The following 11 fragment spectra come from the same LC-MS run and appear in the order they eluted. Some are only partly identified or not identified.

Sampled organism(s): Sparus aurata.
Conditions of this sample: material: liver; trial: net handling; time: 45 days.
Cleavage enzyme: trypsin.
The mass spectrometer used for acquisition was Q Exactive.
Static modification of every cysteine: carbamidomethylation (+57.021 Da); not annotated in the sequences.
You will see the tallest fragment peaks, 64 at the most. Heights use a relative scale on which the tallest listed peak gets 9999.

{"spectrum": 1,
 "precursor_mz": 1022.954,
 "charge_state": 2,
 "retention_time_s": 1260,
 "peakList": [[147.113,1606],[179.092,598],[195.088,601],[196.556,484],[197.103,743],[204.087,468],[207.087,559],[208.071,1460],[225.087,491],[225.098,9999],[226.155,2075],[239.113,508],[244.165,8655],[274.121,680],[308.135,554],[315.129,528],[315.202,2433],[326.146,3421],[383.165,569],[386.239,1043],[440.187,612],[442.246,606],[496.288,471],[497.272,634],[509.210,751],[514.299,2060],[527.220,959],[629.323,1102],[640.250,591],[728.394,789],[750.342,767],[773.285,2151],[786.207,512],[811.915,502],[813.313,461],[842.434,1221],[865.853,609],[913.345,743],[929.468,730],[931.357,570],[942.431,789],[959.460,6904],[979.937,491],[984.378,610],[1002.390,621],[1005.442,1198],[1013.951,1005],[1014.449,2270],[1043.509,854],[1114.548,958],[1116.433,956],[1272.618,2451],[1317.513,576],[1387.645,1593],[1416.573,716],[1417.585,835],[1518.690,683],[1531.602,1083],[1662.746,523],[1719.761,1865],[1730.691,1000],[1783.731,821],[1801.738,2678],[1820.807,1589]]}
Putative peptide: SHTGGSMDGTANSNVDQAAPK 99%
Monoisotopic mass: 2043.8916 Da
From protein: N-myc downstream regulated 1a (NDRG1, A0A671Y858)
Organism: Sparus aurata
Order not shown by the fragments: S1-H2, G9-T10
Marked peaks: b2 225.098; y2 244.165; b3 326.146; b19 1801.738; y13 1272.618; y3 315.202; p-H2O++ iso1 1014.449; b8 773.285; y2-H2O 226.155; y5 514.299; y18 1719.761; y1 147.113; y14 1387.645; y19 1820.807; y8 842.434; y6 629.323; b16 1531.602; y4 386.239; p-H2O++ 1013.951; b18 1730.691; b6 527.220; y11 1114.548; b12 1116.433; y10 1043.509; b15 iso1 1417.585; b19-H2O 1783.731; y7 728.394; b6-H2O 509.210; a2 197.103; b10-H2O 913.345; y9 929.468; b15 1416.573; y15 1518.690; y5-NH3 497.272; b11 1002.390; b5 440.187; b11-H2O 984.378; b18++ 865.853; b7-H2O 640.250; b14 1317.513; b10 931.357; b4 383.165; b2-H2O 207.087; b3-H2O 308.135; int(DQA) 315.129; y17 1662.746; int(HT) 239.113

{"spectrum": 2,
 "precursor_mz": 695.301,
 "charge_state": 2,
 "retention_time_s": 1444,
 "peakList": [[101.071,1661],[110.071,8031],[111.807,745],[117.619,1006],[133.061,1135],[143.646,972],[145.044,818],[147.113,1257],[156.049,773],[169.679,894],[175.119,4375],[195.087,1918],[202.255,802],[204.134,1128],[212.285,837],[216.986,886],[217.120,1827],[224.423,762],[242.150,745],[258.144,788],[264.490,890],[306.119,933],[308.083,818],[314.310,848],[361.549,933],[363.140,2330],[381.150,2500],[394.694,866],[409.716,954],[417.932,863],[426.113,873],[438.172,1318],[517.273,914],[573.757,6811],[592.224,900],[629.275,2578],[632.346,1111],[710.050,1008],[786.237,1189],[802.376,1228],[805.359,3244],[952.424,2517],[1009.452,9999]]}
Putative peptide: DQHGFCQQVDR 99%
Monoisotopic mass: 1388.5891 Da
From protein: long-chain-fatty-acid--CoA ligase (SLC27A6, A0A671W167)
Organism: Sparus aurata
Order not shown by the fragments: D1-Q2, C6-Q7, Q8-D10
Marked peaks: y8 1009.452; immonium H 110.071; y9++ 573.757; y1 175.119; y6 805.359; y10-NH3++ 629.275; y7 952.424; b3 381.150; b3-H2O 363.140; int(HG) 195.087; immonium Q 101.071; b4 438.172; y4 517.273

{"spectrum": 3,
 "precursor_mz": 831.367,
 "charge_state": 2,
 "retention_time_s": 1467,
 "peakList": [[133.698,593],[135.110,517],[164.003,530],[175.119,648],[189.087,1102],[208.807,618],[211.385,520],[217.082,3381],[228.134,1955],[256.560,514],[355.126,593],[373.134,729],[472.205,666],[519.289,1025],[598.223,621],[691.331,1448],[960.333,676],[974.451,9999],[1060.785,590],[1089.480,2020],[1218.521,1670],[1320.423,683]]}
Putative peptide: SEVQEDPGEGDGSTVR 90%
Monoisotopic mass: 1660.7176 Da
From protein: E3 ubiquitin-protein ligase pellino homolog 2-like (LOC115574323, A0A671YNX0)
Organism: Sparus aurata
Order not shown by the fragments: S1-E2, V3-Q4, P7-E9, G10-D11, G12-V15
Marked peaks: y10 974.451; b2 217.082; y11 1089.480; int(VQ) 228.134; y12 1218.521; y7 691.331; a2 189.087; y5 519.289; int(QED) 373.134; int(VQED) 472.205; y1 175.119; int(QED-H2O) 355.126

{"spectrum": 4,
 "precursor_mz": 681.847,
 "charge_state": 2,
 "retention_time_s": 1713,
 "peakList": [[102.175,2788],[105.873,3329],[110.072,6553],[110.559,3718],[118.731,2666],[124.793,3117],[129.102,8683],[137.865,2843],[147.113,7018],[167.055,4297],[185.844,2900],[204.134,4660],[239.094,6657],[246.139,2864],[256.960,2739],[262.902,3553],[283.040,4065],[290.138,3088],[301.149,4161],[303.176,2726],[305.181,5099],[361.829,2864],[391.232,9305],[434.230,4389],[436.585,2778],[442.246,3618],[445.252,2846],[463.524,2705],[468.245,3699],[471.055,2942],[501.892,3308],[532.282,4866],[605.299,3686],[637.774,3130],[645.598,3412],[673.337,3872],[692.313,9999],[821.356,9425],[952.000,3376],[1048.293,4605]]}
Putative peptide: KGDVLNMHYTGK 99%
Monoisotopic mass: 1361.6762 Da
From protein: peptidylprolyl isomerase (FKBP2, A0A671YQ54)
Organism: Sparus aurata
Order not shown by the fragments: K1-D3, V4-M7
Marked peaks: y1-H2O 129.102; y1 147.113; immonium H 110.072; y3 305.181; y2 204.134; b3 301.149; p-NH3++ 673.337; y4 468.245; y5 605.299

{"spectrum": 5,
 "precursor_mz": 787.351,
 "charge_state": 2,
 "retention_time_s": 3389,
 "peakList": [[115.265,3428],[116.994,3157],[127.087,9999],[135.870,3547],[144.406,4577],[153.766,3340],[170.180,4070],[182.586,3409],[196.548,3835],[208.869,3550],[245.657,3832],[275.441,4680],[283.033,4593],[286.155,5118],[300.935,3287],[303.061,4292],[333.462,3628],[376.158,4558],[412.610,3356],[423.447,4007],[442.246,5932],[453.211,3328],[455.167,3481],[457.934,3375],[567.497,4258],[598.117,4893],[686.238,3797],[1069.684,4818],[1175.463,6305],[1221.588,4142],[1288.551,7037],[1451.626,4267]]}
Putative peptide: VWLDDVECSGHEK 60%
Marked peaks: y11 1288.551; y10 1175.463; b2 286.155; y4-NH3 453.211

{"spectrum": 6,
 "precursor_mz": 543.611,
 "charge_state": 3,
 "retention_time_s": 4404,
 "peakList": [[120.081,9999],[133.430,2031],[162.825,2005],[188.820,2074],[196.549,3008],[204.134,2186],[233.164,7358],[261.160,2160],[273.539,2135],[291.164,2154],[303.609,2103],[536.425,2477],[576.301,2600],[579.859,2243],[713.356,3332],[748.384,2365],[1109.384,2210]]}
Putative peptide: LFINNQWHDAVSGK 90%
Monoisotopic mass: 1627.8107 Da
Order not shown by the fragments: L1-F2, I3-W7, D9-V11, G13-K14
Marked peaks: immonium F 120.081; a2 233.164; y7 713.356; y6 576.301; y2 204.134; b2 261.160; y3 291.164

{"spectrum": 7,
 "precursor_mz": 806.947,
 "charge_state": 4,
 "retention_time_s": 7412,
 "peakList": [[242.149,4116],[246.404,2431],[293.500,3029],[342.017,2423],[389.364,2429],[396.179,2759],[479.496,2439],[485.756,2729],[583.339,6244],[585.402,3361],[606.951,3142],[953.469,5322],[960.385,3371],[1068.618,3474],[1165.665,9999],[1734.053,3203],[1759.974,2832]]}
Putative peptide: AAVAWEPNKPLVIEEIEVAPPQANELRIK 60%
Marked peaks: y10 1165.665; y10++ 583.339; b3 242.149; y9 1068.618

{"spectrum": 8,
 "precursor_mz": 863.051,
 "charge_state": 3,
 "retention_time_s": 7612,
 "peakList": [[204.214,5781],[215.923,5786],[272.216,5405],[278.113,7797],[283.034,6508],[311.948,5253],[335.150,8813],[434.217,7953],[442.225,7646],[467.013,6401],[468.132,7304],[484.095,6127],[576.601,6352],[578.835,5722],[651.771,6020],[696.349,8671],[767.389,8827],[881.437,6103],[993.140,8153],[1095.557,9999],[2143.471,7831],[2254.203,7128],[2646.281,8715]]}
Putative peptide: SQWGTVCDDQWELTNAYVVCR 90%
Monoisotopic mass: 2586.1268 Da
From protein: Soluble scavenger receptor cysteine-rich domain-containing protein SSC5D (A0A671VT53)
Organism: Sparus aurata
Order not shown by the fragments: S1-E12, L13-T14, Y17-V18, C20-R21
Marked peaks: y9 1095.557; y6 767.389; y2 335.150; y5 696.349; y3 434.217; y7 881.437

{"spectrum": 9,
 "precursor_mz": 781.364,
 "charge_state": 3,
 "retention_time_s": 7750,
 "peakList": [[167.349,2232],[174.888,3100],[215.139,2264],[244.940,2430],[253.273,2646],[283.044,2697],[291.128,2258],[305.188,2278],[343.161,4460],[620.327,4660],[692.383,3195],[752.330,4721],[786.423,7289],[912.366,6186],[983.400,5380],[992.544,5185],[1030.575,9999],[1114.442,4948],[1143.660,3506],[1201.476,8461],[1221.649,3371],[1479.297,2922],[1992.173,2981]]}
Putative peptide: SALDSLPSSAIVSMACCATGSTR 60%
Marked peaks: y11 1201.476; y8 912.366; y9 983.400; y10 1114.442; y7 752.330; int(PSSA) 343.161

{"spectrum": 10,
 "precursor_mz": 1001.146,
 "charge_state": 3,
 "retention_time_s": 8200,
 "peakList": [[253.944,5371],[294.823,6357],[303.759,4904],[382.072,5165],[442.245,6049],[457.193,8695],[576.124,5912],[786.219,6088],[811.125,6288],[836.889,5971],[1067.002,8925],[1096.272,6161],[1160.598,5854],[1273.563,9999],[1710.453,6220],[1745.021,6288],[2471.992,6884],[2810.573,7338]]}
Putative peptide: TPEEIIADPSYLSQALGSLHDDCQSVR 60%
Marked peaks: y11 1273.563; y19++ 1067.002; b4 457.193; y15++ 836.889

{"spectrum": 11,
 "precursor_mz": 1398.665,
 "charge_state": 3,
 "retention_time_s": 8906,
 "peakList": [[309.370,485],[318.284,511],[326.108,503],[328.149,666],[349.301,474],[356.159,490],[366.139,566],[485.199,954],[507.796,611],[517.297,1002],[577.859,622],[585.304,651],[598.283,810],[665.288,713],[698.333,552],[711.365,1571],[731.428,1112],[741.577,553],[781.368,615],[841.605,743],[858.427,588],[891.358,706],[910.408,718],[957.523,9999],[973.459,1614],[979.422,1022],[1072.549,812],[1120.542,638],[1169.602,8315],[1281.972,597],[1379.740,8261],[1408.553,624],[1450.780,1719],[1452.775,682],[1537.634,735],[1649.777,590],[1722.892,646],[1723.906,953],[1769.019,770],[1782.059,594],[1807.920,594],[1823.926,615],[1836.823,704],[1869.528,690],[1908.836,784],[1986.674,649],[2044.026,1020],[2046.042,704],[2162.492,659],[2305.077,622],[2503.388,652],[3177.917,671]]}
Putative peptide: LPSANDIFDSSTECWIAGWGYTGTNAPLPDPETLQELK 90%
Monoisotopic mass: 4192.9576 Da
From protein: Tryptase-like (LOC115574953, A0A671U7T3)
Organism: Sparus aurata
Order not shown by the fragments: L1-D6, S10-C14, W15-I16, A17-W19, G20-Y21, G23-N25, P27-L28, P31-E32, T33-L34, Q35-K38
Marked peaks: y8 957.523; y10 1169.602; y12 1379.740; y13 1450.780; b9 973.459; b7 711.365; y6 731.428; y19 2044.026; y4 517.297; int(PSAND) 485.199; y16 iso1 1723.906; y9 1072.549; b6 598.283; b14 1537.634; b16 1836.823; int(PET) 328.149; y10++ 585.304; y16 1722.892; y17 1823.926; b8 858.427; int(PETLQE) 698.333